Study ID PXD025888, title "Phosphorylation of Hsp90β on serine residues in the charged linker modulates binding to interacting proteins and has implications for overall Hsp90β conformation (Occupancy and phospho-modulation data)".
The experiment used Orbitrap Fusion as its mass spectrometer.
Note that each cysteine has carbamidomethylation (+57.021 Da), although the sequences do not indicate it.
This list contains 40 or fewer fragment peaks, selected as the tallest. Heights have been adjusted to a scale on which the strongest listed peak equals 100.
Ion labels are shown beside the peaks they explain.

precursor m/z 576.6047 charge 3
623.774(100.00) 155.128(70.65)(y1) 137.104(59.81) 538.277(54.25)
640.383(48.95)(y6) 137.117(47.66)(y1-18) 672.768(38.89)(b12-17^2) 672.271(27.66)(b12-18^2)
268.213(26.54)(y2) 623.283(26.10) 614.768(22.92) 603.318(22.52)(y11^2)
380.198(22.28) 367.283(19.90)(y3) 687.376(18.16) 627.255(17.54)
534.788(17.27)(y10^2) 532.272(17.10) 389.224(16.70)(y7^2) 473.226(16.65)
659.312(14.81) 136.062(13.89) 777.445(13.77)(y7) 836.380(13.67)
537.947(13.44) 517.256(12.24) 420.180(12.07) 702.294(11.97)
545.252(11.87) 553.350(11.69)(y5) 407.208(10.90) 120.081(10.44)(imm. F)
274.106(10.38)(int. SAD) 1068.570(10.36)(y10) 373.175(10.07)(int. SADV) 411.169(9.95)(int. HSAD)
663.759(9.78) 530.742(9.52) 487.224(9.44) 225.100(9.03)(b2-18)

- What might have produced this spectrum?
  1. QNS(ph)LHGSFHSADVLK(+8) 0.99

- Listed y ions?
  y1, y2, y3, y5, y6, y7, y10 and y11.